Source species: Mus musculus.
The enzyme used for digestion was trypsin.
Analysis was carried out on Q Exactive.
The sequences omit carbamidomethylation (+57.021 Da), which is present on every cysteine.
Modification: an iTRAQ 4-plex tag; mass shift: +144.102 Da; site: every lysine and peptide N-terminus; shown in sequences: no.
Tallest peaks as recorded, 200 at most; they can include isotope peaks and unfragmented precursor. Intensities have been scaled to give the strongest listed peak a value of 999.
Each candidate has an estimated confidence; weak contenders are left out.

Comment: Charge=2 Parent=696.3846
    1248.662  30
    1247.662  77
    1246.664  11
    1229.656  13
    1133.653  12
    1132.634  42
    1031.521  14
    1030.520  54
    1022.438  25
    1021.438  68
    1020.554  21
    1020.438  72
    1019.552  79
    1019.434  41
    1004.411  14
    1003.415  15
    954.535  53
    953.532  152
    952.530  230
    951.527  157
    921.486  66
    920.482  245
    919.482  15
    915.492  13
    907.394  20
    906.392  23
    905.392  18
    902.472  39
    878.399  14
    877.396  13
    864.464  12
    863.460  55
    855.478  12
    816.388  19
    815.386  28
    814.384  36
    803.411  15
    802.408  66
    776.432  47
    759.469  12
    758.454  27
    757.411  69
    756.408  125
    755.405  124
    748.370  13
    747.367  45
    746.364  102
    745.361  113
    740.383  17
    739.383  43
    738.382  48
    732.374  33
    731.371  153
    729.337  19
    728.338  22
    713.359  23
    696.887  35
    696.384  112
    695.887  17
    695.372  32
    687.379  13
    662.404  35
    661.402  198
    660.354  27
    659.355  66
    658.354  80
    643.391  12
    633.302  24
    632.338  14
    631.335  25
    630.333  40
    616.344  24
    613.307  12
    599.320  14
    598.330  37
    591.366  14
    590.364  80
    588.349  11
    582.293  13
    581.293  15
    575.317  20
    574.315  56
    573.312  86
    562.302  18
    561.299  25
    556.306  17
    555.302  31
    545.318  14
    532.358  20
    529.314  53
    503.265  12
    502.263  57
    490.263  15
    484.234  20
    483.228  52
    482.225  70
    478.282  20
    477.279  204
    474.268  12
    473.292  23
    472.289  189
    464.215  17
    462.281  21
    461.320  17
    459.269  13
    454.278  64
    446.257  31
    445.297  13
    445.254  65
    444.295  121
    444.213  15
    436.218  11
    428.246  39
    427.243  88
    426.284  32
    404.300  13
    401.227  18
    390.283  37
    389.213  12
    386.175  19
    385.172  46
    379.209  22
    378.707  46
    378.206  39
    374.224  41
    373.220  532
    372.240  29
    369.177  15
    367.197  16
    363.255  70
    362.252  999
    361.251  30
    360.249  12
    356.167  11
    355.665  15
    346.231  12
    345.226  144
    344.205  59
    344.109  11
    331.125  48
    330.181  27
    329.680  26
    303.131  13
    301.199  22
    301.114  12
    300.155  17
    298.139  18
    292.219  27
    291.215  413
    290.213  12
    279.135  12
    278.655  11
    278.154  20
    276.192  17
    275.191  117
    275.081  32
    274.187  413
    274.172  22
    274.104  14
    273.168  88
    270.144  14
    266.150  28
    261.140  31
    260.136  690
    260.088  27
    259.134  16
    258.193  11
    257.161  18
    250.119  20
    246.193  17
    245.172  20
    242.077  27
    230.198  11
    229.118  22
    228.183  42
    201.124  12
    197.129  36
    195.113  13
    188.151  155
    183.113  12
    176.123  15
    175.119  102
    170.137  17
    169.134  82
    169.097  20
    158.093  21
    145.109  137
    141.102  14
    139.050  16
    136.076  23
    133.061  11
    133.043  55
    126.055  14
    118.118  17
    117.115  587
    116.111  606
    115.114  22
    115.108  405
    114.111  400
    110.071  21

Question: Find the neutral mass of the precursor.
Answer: Evaluating 2 × (m/z − 1.00728) gives 1390.755 Da.

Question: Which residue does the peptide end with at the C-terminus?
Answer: Lysine [K].

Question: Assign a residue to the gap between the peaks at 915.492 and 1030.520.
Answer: Gap: 115.028 | Match: aspartate (D) | Residue mass: 115.027

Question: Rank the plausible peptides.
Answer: DLVGSDALDAK (confident, 99%)

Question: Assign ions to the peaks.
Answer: tag reporter = 114.111, tag reporter = 115.108, tag reporter = 115.114, tag reporter = 116.111, tag reporter = 117.115, tag reporter iso1 = 118.118, whole tag = 145.109, int. LD-28 = 201.124, int. LD = 229.118, int. GSD-18 = 242.077, int. GSD = 260.088, b1 = 260.136, b1 iso1 = 261.140, int. SDA = 274.104, y1-17 = 274.187, y1-17 iso1 = 275.191, y1-17 iso2 = 276.192, y1 = 291.215, y1 iso1 = 292.219, int. DAL = 300.155, int. GSDA = 331.125, a2 = 345.226, a2 iso1 = 346.231, y2 = 362.252, y2 iso1 = 363.255, b2 = 373.220, b2 iso1 = 374.224, a3 = 444.295, a3 iso1 = 445.297, b3-18 = 454.278, y3-18 = 459.269, b3 = 472.289, b3 iso1 = 473.292, y3 = 477.279, y3 iso1 = 478.282, b4 = 529.314, a5 = 588.349, y4 = 590.364, y4 iso1 = 591.366, b5-18 = 598.330, b5 = 616.344, y5-18 = 643.391, y5 = 661.402, y5 iso1 = 662.404, parent-18^2 = 687.379, parent^2 = 696.384, parent^2 iso1 = 696.887, b6-18 = 713.359, b6 = 731.371, b6 iso1 = 732.374, y6 = 776.432, b7 = 802.408, b7 iso1 = 803.411, y7 = 863.460, y7 iso1 = 864.464, y8-18 = 902.472, b8 = 915.492, y8 = 920.482, y8 iso1 = 921.486, y9 = 1019.552, y9 iso1 = 1020.554, b9 = 1030.520, b9 iso1 = 1031.521, y10 = 1132.634

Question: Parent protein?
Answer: Angiotensin-converting enzyme (Ace, P09470), residues 592 to 602 (other genes whose proteins hold it: 1).